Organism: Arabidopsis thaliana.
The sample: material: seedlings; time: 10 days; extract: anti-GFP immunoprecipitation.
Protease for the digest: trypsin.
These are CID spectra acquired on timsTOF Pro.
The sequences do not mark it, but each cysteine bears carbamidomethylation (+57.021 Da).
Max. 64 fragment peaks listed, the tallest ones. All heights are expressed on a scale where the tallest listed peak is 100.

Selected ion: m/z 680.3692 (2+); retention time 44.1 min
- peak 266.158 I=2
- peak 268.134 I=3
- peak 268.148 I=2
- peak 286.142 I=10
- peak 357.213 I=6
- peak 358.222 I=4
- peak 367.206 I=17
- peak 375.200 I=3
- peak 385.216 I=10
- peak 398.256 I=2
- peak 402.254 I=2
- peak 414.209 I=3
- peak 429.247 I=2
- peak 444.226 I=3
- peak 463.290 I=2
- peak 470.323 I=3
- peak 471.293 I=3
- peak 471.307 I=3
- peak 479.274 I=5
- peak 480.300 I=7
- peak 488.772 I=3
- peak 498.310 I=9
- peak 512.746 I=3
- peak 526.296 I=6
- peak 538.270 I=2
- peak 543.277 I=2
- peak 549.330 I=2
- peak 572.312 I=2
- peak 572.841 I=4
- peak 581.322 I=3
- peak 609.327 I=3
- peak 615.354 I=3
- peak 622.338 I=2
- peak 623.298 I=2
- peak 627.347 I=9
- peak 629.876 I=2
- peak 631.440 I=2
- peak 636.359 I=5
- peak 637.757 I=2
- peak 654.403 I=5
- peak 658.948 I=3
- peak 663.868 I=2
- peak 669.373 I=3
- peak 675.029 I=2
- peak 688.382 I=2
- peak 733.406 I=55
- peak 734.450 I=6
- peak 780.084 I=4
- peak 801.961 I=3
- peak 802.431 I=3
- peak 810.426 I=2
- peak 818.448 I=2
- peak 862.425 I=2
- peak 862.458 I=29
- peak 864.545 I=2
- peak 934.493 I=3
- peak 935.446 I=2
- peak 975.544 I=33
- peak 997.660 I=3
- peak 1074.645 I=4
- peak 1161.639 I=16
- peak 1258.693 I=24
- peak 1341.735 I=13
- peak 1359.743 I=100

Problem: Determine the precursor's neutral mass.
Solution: Taking the proton mass 1.00728 off the m/z and then multiplying by 2 gives 1358.724 Da.

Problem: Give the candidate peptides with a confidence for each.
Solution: {"TPSVIEPSFGIGR": 0.99}

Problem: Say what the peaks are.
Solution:
b3-H2O: 268.13
b3: 286.14
y7++: 367.21
y4-NH3: 385.22
y4: 402.25
y9-H2O++: 479.27
int. PSVIE: 526.30
y5: 549.33
y11-H2O++: 572.31
y11++: 581.32
b6-H2O: 609.33
b6: 627.35
y6: 636.36
y7: 733.41
y8: 862.46
y9: 975.54
y11: 1161.64
y12: 1258.69
precursor: 1359.74

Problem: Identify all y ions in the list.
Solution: y4, y5, y6, y7, y8, y9, y11 and y12.